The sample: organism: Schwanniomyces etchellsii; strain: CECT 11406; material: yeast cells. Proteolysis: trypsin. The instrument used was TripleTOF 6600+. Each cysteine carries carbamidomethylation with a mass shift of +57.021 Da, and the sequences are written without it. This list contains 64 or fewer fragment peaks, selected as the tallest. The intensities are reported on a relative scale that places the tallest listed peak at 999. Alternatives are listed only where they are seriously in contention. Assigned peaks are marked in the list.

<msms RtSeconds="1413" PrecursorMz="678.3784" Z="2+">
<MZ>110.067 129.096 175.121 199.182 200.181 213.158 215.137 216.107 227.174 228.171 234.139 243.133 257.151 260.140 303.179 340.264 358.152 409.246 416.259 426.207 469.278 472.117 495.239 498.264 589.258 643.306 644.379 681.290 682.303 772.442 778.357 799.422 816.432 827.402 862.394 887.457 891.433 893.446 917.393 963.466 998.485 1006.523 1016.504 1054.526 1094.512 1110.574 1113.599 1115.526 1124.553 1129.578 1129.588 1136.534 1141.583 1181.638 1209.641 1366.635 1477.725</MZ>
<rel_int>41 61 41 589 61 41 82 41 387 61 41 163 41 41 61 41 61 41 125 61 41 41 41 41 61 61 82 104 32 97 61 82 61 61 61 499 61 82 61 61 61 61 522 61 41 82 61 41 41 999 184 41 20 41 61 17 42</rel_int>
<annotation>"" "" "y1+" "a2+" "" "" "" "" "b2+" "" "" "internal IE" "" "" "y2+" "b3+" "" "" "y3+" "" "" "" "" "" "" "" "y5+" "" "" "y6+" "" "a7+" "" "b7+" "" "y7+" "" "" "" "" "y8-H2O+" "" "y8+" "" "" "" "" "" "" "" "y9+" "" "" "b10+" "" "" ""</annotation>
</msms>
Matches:
#1 LIIEDQDILQR	near certain, 99%
PTMs: none; Formula: C59H102N16O20; Mass error: -2.5 ppm; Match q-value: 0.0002; Neutral mass: 1354.742 Da; Order not shown by the fragments: none